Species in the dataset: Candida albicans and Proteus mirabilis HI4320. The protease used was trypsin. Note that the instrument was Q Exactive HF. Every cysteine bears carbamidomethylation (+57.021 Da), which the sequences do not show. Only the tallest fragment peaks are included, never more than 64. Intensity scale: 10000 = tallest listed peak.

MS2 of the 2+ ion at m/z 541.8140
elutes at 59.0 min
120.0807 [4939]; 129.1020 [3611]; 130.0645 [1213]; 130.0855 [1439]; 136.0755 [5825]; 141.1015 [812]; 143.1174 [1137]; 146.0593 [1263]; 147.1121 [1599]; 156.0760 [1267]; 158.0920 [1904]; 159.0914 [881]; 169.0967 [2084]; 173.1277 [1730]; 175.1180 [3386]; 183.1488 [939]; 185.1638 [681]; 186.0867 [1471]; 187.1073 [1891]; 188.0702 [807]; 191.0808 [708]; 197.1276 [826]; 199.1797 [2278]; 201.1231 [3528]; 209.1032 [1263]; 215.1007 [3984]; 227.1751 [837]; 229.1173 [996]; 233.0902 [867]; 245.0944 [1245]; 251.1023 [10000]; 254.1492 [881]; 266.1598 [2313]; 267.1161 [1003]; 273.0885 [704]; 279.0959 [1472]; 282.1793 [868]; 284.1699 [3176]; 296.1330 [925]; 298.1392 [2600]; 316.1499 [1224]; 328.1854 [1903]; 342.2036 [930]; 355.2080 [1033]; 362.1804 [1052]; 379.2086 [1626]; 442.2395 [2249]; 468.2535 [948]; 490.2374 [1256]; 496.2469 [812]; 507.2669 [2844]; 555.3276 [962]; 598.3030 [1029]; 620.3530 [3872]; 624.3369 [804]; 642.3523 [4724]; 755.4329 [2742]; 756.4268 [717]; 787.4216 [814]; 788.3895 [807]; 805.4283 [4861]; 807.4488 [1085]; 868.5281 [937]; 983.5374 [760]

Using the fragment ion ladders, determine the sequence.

The precursor ion at m/z 541.8140 carries charge 2+, so its neutral mass is 1081.613 Da.

Series: y; read from: C-terminus; start: water plus a proton (19.018):
y1 147.1121: +128.0943 = K
y2 284.1699: +137.0578 = H
y3 355.2080: +71.0381 = A
y4 442.2395: +87.0315 = S
y5 555.3276: +113.0881 = L/I
y6 642.3523: +87.0247 = S
y7 755.4329: +113.0806 = L/I
y8 868.5281: +113.0952 = L/I
y9 983.5374: +115.0093 = D
Last y ion to whole peptide (MH+): 99.08 = V

b series, N-terminal end first, starting from the mass of a proton (1.007):
b2 215.1007: +214.0934 = tentatively D + V, order unknown
b3 328.1854: +113.0847 = L/I

The assignment is VDLLSLSAHK, and calculation gives its mass as 1081.613 Da. The steps do not tell L from I, so the letters chosen there are not shown by the ladders.

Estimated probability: 99%
What each peak is: 147.1121 (y1); 284.1699 (y2); 355.2080 (y3); 442.2395 (y4); 555.3276 (y5); 642.3523 (y6); 755.4329 (y7); 868.5281 (y8); 983.5374 (y9); 215.1007 (b2); 328.1854 (b3); 129.1020 (y1-H2O); 130.0855 (y1-NH3); 266.1598 (y2-H2O); 624.3369 (y6-H2O); 187.1073 (a2); 296.1330 (internal SAH); 342.2036 (internal DLL)
Probably co-isolated: DYGQIQFGR, 2+, precursor 542.26. Ions: 175.1180 (y1); 279.0959 (b2); 379.2086 (y3); 507.2669 (y4); 620.3530 (y5); 805.4283 (y7)